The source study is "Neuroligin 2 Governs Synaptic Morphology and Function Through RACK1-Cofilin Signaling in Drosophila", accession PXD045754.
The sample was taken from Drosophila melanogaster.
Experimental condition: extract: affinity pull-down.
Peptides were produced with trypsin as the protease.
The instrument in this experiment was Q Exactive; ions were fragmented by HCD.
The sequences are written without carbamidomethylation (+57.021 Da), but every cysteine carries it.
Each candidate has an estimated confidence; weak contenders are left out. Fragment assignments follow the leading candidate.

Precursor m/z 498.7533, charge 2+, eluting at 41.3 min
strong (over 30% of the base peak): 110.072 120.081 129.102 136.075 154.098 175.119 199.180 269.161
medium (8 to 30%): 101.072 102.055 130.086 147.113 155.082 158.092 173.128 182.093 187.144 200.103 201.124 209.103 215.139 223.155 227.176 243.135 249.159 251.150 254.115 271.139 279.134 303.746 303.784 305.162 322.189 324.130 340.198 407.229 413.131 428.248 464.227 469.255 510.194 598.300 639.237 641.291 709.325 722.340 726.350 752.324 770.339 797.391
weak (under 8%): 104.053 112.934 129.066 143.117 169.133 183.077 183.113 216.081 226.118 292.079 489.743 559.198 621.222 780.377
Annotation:
101.07: a1+
102.06: imm. E
120.08: imm. F
158.09: y1-NH3+
175.12: y1+
182.09: b2-H2O+
183.08: b2-NH3+
200.10: b2+
254.12: b3-NH3+
271.14: b3+
305.16: y2-NH3+
322.19: y2+
469.26: y3+
489.74: prec-H2O++
598.30: y4+
709.33: y5-NH3+
726.35: y5+
780.38: y6-NH3+
797.39: y6+
Best match: QAAQEFFR (90%)
Chemical formula: C45H65N13O13
Theoretical neutral mass: 995.4825 Da
Precursor error: +9.6 ppm
Cleavages seen: 6 of 7
Protein: Probable U2 small nuclear ribonucleoprotein A' (U2A, Q9V4Q8)
Species: Drosophila melanogaster
Stretches of unproven order: Q1-A2